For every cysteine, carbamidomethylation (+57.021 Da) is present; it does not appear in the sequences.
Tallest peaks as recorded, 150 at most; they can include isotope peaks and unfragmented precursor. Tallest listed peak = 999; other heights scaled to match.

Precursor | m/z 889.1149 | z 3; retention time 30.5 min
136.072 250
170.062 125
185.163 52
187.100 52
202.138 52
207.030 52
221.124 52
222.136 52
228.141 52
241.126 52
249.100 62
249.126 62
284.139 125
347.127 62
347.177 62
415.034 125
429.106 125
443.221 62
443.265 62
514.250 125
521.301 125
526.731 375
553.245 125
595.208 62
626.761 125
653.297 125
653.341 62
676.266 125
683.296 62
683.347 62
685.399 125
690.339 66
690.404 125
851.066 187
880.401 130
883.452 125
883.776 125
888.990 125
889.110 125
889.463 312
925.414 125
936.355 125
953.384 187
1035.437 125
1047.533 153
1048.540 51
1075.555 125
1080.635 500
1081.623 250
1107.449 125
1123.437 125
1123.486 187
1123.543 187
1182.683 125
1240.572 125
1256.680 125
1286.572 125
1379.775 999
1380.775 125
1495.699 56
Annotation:
| m/z | ion |
|---|---|
| 685.399 | y5 |
| 1080.635 | y9 |
| 1379.775 | y12 |
| 690.404 | y12++ |
| 953.384 | b8 |
| 526.731 | b9++ |
| 1123.486 | b10 |
| 1286.572 | b11 |
| 249.100 | b2-NH3 |
| 676.266 | b6-H2O |
| 936.355 | b8-NH3 |
| 1035.437 | b9-NH3 |
| 553.245 | b10-H2O++ |
| 683.296 | b12-H2O++ |
| 925.414 | b17-H2O++ |
| 883.452 | precursor-NH3+++ |
| 889.110 | precursor+++ |
| 1380.775 | y12 isotope |
Plausible peptides:
1. QHQDANMQVAYPTTPANLFHLLR [0.60]

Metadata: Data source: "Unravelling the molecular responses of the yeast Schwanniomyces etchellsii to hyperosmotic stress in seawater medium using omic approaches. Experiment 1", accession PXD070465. Sample details: organism: Schwanniomyces etchellsii; strain: CECT 11406; material: yeast cells. The peptides result from digestion with trypsin. Source instrument: TripleTOF 6600+.